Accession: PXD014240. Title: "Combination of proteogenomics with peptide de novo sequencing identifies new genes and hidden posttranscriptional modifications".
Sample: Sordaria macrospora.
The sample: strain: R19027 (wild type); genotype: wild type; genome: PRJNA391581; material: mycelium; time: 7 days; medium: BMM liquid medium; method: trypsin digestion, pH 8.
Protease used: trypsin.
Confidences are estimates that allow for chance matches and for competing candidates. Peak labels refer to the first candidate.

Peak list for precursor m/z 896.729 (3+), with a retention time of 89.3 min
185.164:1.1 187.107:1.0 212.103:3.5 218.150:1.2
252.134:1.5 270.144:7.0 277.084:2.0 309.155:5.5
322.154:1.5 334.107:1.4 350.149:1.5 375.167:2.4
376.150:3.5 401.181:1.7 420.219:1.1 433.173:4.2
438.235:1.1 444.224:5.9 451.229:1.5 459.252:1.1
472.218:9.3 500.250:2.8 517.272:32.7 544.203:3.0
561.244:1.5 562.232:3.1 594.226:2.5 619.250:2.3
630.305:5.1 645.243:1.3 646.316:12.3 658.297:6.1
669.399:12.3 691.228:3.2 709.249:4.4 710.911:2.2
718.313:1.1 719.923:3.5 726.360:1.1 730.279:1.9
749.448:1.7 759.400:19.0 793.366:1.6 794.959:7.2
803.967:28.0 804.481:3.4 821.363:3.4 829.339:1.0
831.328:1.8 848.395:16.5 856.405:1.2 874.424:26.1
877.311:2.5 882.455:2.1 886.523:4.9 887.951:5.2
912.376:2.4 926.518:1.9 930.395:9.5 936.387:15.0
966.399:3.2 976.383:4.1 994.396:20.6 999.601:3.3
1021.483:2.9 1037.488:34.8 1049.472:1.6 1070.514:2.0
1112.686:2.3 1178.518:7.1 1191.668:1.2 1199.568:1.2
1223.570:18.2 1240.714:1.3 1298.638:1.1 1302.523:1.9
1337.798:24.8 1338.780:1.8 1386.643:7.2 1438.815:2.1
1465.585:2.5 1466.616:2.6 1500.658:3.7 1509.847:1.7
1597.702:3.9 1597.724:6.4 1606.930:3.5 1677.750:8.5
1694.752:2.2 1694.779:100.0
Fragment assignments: 420.219: y4+ | 517.272: y5+ | 646.316: y6+ | 759.400: y7+ | 874.424: y8+ | 1037.488: y9+ | 1223.570: y10+ | 1386.643: y11+ | 1500.658: y12+ | 1597.724: y13+ | 1694.779: y14+ | 277.084: b2+ | 334.107: b3+ | 594.226: b5+ | 709.249: b6+ | 994.396: b8+ | 500.250: y5-NH3+ | 856.405: y8-H2O+ | 1677.750: y14-NH3+ | 831.328: b7-CH4SO+ | 877.311: b7-H2O+ | 930.395: b8-CH4SO+ | 976.383: b8-H2O+ | 966.399: a8+ | 212.103: int. PN | 309.155: int. PPN | 322.154: int. YW-CO | 350.149: int. YW | 375.167: int. PNY | 376.150: int. PYD | 401.181: int. DWV | 433.173: int. GPYD | 472.218: int. PPNY | 561.244: int. PNYW | 562.232: int. PYDW | 658.297: int. PPNYW | 821.363: int. PPNYWY
Assignment: M[+15.9949]EGPYDWVPPNYWYDIEPSASR (prob. 99%)
Molecular formula: C124H166N28O38S; Calculated mass: 2687.1639 Da; Matched intensity: 63%; Backbone bonds with an ion: 15 of 21; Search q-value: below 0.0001; Species: Sordaria macrospora; Precursor neutral mass: 2687.165 Da; Stretches of unproven order: M1-E2, P4-Y5, W7-V8, S19-R22